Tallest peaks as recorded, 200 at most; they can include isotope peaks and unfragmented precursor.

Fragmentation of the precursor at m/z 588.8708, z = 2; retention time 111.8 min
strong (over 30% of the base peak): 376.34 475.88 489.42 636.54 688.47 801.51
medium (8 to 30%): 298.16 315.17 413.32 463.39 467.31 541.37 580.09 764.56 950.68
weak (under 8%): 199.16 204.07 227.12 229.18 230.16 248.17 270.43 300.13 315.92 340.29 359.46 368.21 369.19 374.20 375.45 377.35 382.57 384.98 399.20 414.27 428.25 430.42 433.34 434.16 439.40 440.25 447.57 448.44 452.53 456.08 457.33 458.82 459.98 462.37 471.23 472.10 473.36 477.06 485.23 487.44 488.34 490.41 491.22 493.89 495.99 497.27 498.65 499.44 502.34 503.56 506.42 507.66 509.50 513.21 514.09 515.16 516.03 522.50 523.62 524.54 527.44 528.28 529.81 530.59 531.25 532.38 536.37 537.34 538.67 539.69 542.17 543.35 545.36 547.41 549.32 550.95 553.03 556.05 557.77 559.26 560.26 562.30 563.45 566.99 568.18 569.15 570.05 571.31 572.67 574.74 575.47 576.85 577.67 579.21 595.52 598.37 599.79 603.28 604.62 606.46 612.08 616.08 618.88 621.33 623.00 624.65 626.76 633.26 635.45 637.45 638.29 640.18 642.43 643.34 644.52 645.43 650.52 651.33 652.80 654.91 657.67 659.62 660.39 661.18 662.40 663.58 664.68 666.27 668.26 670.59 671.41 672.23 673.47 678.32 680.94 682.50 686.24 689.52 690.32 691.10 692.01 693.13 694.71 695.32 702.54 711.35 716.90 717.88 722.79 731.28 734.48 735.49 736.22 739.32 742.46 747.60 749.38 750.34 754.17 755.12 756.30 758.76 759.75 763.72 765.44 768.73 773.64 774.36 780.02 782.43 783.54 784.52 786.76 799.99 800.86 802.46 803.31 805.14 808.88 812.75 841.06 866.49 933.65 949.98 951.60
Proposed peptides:
1) IIWQFIK(tmt) | very strong, 99%
PTMs: a TMT 6/10/11-plex tag on K7
Elemental formula: C57[13C]4H94N11[15N]O11
Matched intensity: 63%
Backbone bonds with an ion: 6 of 6
Neutral mass: 1175.727 Da
Interpreted peaks: y1 at 376.34 | y2 at 489.42 | y3 at 636.54 | y4 at 764.56 | y5 at 950.68 | y5^2 at 475.88 | y6^2 at 532.38 | b3 at 413.32 | b4 at 541.37 | b5 at 688.47 | b6 at 801.51 | b5-NH3 at 671.41 | b6-NH3 at 784.52 | a2 at 199.16 | precursor-H2O^2 at 580.09 | y1 M+1 at 377.35 | b3 M+1 at 414.27 | y2 M+1 at 490.41 | y3 M+1 at 637.45 | b5-NH3 M+1 at 672.23 | b5 M+1 at 689.52 | y4 M+1 at 765.44 | b6 M+1 at 802.46 | y5 M+1 at 951.60

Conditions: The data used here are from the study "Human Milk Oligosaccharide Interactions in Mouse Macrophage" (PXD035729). This sample is of Mus musculus origin. Sample details: strain: RAW 264.7; material: macrophage cells; extract: streptavidin enrichment of probe-crosslinked proteins. The sample was digested using trypsin. Note that fragmentation was by CID. The fragment scans are low resolution (about ±0.5 m/z).